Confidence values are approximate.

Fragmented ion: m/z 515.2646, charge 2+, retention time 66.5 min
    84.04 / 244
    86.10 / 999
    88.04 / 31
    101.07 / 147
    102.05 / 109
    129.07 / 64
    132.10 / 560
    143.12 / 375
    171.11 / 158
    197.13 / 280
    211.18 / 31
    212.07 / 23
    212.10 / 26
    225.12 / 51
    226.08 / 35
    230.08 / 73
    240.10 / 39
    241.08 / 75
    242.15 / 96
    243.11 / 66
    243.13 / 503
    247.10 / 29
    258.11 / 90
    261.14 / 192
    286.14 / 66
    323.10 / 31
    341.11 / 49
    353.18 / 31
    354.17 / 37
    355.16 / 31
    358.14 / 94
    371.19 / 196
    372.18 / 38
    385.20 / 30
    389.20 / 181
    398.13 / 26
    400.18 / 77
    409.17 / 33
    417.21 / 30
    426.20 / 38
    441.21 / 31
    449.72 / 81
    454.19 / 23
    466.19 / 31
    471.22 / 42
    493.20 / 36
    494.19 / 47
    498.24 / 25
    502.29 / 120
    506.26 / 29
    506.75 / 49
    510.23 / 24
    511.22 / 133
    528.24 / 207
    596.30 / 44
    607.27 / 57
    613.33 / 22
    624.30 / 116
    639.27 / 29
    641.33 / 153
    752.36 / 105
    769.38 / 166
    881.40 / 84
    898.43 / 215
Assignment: GLDNQIQEI
How sure: 0.99
Lower-ranked matches: nothing close
Mods: none; Elemental formula: C43H72N12O17; Precursor error: +0.8 ppm; Bond coverage: 7 of 8; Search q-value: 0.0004; Species: Homo sapiens; Measured neutral mass: 1028.515 Da; Residues the ladder does not order: G1-L2
Fragment annotation:
84.04 → immonium E-H2O
86.10 → immonium L/I
88.04 → immonium D
101.07 → immonium Q
102.05 → immonium E
132.10 → y1
143.12 → a2
171.11 → b2
230.08 → int(DN)
240.10 → int(QE-H2O)
242.15 → int(QI)
243.11 → int(NQ)
243.13 → y2-H2O
258.11 → int(QE)
261.14 → y2
286.14 → b3
358.14 → int(DNQ)
371.19 → y3-H2O
372.18 → y3-NH3
389.20 → y3
400.18 → b4
471.22 → int(LDNQ)
502.29 → y4
506.26 → precursor-H2O++
506.75 → precursor-NH3++
510.23 → b5-H2O
511.22 → b5-NH3
528.24 → b5
613.33 → a6
624.30 → b6-NH3
641.33 → b6
752.36 → b7-NH3
769.38 → b7
881.40 → b8-NH3
898.43 → b8

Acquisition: The origin of the sample is Homo sapiens. Sample conditions: run type: fraction series; strain: SK-N-MC expressing HLA-A*02:01; material: cells; health: Ewing sarcoma; treatment: interferon gamma; dose: 100 IU/mL; time: 24 h; extract: HLA class I peptides (bb7.2 immunoprecipitation); fraction: 8. The peptides were analyzed without enzymatic digestion. Spectra were recorded on Orbitrap Fusion using HCD fragmentation.